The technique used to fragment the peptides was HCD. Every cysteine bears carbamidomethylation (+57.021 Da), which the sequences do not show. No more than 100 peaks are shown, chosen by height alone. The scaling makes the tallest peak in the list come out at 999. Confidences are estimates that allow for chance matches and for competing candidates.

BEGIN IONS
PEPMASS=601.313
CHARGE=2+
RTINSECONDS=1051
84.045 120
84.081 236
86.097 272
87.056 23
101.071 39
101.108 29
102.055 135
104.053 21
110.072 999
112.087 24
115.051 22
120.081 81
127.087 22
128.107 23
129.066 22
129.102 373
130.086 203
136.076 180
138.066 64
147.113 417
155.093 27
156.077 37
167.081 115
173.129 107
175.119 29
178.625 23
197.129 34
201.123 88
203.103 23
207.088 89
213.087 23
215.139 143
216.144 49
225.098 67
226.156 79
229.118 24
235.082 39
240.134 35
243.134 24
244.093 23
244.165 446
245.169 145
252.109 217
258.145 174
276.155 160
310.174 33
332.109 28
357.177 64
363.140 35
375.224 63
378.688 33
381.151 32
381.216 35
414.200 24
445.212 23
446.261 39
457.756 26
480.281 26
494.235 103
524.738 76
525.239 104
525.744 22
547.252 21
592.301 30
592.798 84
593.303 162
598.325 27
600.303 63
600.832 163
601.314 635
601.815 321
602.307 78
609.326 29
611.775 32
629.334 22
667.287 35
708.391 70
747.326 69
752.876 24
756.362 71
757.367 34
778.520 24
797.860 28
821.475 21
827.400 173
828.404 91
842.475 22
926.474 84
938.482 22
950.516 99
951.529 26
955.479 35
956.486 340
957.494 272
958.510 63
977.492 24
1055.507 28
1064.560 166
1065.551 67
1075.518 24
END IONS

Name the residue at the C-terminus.
Lysine, written K.

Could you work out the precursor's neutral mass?
The neutral mass is 1200.611 Da, from (m/z − 1.00728) × 2.

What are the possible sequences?
- HNEIVYAVEK - 0.99

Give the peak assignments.
110.072 is immonium H, 601.314 is precursor++, 147.113 is y1+, 129.102 is y1-H2O+, 601.815 is precursor++ isotope, 86.097 is immonium L/I, 84.081 is immonium K-NH3, 252.109 is b2+, 130.086 is y1-NH3+, 136.076 is immonium Y, 258.145 is y2-H2O+, 827.400 is b7+, 1064.560 is y9+, 593.303 is b5+, 276.155 is y2+, 215.139 is int EI-CO, 102.055 is immonium E, 84.045 is immonium E-H2O, 494.235 is b4+, 950.516 is y8+, 828.404 is b7+ isotope, 201.123 is int VE-CO, 926.474 is b8+, 592.798 is precursor-NH3++, 756.362 is b6+, 708.391 is y6+, 357.177 is int NEI, 375.224 is y3+, 216.144 is int EI-CO isotope, 235.082 is b2-NH3+, 446.261 is y4+, 363.140 is b3-H2O+, 757.367 is b6+ isotope, 378.688 is b6++, 381.151 is b3+, 592.301 is precursor-H2O++, 609.326 is y5+, 101.108 is immonium K, 1055.507 is b9+, 243.134 is int EI, 229.118 is int VE, 414.200 is b7++, 244.093 is int NE, 87.056 is immonium N, 821.475 is y7+

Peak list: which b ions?
b2, b3, b4, b5, b6, b7, b8 and b9.

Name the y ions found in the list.
y1, y2, y3, y4, y5, y6, y7, y8 and y9.

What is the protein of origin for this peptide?
E3 ubiquitin-protein ligase RNF213 (RNF213, Q63HN8), residues 4891 to 4900.